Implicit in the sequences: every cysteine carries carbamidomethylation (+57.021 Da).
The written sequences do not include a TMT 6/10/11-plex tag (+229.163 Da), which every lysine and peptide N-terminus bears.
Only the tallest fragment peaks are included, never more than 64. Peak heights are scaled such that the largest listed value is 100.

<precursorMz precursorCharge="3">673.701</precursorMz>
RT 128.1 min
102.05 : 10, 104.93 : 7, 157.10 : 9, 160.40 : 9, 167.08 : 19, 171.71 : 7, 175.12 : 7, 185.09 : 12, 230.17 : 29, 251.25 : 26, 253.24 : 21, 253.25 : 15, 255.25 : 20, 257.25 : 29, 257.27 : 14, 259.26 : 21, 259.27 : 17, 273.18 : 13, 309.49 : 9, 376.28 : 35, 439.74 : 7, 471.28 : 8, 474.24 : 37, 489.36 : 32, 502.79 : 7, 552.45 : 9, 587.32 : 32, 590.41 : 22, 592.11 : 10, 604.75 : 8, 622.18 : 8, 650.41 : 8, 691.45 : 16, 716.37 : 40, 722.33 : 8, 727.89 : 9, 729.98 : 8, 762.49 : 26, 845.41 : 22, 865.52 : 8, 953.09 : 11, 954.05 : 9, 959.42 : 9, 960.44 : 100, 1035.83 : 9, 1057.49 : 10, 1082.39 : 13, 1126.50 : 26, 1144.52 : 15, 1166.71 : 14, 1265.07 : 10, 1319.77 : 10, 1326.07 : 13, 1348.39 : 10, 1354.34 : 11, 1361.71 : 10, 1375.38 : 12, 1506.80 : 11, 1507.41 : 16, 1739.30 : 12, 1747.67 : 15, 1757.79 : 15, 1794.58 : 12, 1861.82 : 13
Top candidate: EDIEEDPSLATTLK
P(correct): 0.99
Mods: only the fixed ones
Formula: C82[13C]8H149N17[15N]2O32
Bond coverage: 12 of 13
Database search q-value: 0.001
Observed mass: 2018.081 Da
Marked peaks:
mz,ion
376.28,y1
489.36,y2
590.41,y3
691.45,y4
762.49,y5
474.24,b2
587.32,b3
716.37,b4
845.41,b5
960.44,b6
1057.49,b7
1144.52,b8
1126.50,b8-H2O
102.05,E immonium
230.17,tag ion

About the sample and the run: Material from Mytilus galloprovincialis was analysed. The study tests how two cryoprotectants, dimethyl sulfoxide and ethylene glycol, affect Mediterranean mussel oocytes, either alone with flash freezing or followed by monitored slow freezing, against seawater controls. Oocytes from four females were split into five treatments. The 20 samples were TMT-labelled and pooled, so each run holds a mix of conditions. Sample details: material: oocytes; multiplexed conditions: seawater control, DMSO 1.5 M, ethylene glycol 1.5 M, each cryoprotectant with flash freezing or monitored slow freezing; fraction: 1. The enzyme used for digestion was trypsin. Tandem mass spectra were obtained on LTQ Orbitrap Elite.